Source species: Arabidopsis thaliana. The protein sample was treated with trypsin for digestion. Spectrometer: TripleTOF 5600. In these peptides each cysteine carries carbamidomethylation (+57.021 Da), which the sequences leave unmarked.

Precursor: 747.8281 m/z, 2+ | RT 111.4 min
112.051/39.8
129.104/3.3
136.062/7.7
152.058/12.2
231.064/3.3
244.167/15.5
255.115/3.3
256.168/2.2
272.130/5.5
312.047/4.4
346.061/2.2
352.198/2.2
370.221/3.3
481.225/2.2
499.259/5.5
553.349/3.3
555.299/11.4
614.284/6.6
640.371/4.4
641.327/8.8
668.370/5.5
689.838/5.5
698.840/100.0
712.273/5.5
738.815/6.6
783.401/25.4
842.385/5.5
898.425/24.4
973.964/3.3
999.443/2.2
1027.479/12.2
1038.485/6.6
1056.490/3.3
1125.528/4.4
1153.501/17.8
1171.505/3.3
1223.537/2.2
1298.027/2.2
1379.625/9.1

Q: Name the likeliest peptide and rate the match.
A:
* DRSPVLDDEGS(ph)PK | high, 99%

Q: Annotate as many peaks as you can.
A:
y2: 244.17
y11: 1223.54
y12: 1379.63
b2: 272.13
b5: 555.30
b6: 668.37
b7: 783.40
b8: 898.43
b9: 1027.48
y1-H2O: 129.10
y5-H3PO4: 499.26
y6-H3PO4: 614.28
y8-H3PO4: 842.39
y11-H3PO4: 1125.53
y12-H3PO4^2: 641.33
b11-H3PO4: 1153.50
precursor-H3PO4^2: 698.84
precursor-H2O^2: 738.82

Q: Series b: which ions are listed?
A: b2, b5, b6, b7, b8 and b9.

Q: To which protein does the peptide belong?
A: Serine/arginine-rich splicing factor RS2Z33 (RS2Z33, Q8VYA5), residues 209 to 221; the same sequence is also encoded elsewhere (other genes: 2).

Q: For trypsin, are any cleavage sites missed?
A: No cut occurred after R2, so the count is 1.